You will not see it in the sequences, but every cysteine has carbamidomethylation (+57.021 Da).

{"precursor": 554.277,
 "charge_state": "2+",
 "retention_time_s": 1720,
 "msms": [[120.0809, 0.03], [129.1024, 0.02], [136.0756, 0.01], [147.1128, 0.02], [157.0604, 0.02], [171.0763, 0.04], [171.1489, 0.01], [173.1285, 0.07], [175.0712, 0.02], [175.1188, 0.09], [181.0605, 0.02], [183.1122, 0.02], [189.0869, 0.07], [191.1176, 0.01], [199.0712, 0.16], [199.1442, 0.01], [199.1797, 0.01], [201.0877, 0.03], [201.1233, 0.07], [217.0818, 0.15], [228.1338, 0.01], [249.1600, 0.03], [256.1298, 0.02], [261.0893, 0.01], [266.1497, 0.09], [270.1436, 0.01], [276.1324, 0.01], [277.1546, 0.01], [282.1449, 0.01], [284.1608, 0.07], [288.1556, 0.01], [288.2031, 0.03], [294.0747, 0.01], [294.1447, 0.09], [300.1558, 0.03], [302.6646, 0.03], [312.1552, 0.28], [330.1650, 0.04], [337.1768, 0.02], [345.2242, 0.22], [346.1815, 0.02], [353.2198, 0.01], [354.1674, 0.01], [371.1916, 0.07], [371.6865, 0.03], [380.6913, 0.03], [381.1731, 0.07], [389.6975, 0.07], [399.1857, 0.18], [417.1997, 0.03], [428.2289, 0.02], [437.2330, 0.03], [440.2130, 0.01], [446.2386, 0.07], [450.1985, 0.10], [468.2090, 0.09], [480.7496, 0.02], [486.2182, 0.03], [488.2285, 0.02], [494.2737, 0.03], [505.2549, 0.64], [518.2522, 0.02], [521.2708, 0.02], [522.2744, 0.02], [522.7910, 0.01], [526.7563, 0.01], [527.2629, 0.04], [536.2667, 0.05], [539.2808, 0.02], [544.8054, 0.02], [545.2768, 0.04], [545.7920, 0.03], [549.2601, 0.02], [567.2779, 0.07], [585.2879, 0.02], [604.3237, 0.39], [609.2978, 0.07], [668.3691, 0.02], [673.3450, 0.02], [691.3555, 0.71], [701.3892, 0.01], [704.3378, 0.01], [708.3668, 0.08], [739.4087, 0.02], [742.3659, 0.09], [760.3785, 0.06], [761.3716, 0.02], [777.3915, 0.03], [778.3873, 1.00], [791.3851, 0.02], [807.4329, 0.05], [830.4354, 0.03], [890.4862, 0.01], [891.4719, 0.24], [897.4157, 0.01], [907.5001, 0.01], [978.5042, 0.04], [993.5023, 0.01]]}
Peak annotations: 175.12 y1 | 288.20 y2 | 345.22 y3 | 505.25 y4 | 604.32 y5 | 302.66 y5^2 | 691.36 y6 | 346.18 y6^2 | 778.39 y7 | 389.70 y7^2 | 891.47 y8 | 446.24 y8^2 | 978.50 y9 | 217.08 b2 | 330.17 b3 | 417.20 b4 | 488.23 y4-17 | 673.35 y6-18 | 337.18 y6-18^2 | 760.38 y7-18 | 380.69 y7-18^2 | 437.23 y8-18^2 | 480.75 y9-18^2 | 199.07 b2-18 | 312.16 b3-18 | 399.19 b4-18 | 486.22 b5-18 | 585.29 b6-18 | 189.09 a2 | 545.28 precursor-18^2 | 157.06 int SS-18 | 173.13 int SL-28 | 175.07 int SS | 183.11 int SL-18 | 201.12 int SL | 270.14 int SLS-18 | 288.16 int SLS
Suggested sequence: ESLSSVCGLR 99%
Formula: C44H78N14O17S
Explained intensity: 72%

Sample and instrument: Fragmentation mode: HCD. Material: synthetic peptides.